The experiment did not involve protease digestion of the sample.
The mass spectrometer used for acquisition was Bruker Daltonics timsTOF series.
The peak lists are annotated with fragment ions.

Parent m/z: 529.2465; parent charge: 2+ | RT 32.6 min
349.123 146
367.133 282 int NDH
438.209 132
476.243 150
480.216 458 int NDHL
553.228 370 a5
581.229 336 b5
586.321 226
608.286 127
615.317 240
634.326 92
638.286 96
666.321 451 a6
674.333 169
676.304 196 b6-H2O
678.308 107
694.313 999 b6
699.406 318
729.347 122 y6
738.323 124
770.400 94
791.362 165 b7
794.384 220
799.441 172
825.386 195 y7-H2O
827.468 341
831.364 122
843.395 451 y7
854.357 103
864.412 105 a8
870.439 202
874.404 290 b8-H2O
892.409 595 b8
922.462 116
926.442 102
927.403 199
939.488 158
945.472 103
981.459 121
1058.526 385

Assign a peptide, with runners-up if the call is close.
DVNDHLPTF
Confidence in the match: 99%